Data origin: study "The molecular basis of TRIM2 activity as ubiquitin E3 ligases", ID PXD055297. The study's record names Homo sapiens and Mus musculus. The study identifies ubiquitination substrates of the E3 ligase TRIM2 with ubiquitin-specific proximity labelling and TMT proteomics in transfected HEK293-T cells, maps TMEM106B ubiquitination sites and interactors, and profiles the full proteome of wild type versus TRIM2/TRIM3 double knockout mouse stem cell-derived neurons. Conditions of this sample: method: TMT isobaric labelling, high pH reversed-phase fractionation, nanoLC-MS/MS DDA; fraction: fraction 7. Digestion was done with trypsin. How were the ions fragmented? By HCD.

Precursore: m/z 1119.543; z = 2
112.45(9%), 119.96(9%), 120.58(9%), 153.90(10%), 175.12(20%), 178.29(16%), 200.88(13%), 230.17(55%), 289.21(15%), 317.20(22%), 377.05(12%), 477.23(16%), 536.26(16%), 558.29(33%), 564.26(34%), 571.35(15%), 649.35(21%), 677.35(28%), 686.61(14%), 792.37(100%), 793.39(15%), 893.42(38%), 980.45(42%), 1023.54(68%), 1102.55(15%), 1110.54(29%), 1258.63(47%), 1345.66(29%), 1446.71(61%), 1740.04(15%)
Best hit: [+229.1629]-SC[+57.0215]SIDTSPGTSSLASPASQR
ID confidence: probable, 90%
Lower-ranked matches: -
Modified residues: a TMT 6/10/11-plex tag on the N-terminus and carbamidomethylation on C2
Theoretical neutral mass: 2237.0797 Da
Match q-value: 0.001
Protein: LIM domain kinase 1 (Limk1, P53668)
Organism: Mus musculus
Order not fixed by the main ion series: P8-S15, P16-Q19
Marked peaks:
175.12 → y1
230.17 → intact tag
317.20 → b1
477.23 → b2
536.26 → a3
558.29 → y5
564.26 → b3
649.35 → a4
677.35 → b4
792.37 → b5
893.42 → b6
980.45 → b7
1110.54 → precursor-H2O++
1258.63 → y13
1345.66 → y14
1446.71 → y15